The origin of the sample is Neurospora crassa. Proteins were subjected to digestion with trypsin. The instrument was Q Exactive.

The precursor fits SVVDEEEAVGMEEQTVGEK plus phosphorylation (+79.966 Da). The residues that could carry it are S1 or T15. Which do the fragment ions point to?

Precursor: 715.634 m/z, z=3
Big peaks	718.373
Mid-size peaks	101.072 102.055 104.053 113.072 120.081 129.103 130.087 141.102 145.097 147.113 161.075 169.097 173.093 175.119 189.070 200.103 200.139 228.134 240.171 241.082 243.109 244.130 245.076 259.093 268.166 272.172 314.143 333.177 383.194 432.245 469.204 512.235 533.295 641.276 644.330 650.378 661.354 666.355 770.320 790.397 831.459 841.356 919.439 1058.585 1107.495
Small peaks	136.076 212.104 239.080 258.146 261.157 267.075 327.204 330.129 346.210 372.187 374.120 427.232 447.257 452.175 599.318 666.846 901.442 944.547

Evidence: y7 at 790.397, y8 at 919.439 and y10 at 1107.495. Fits S1. Does not fit T15. The site is S1: S[+79.9663]VVDEEEAVGMEEQTVGEK.

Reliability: 0.99
Peak annotations:
101.07 → imm Q
102.06 → imm E
104.05 → imm M
129.10 → y1-H2O
130.09 → y1-NH3
147.11 → y1
169.10 → b2-H3PO4
228.13 → internal AVG
239.08 → a2
258.15 → y2-H2O
267.08 → b2
268.17 → b3-H3PO4
330.13 → internal EEA
333.18 → y3
374.12 → internal DEE
383.19 → b4-H3PO4
432.25 → y4
512.24 → b5-H3PO4
533.30 → y5
641.28 → b6-H3PO4
644.33 → y6-NH3
661.35 → y6
770.32 → b7-H3PO4
790.40 → y7
841.36 → b8-H3PO4
919.44 → y8
1107.50 → y10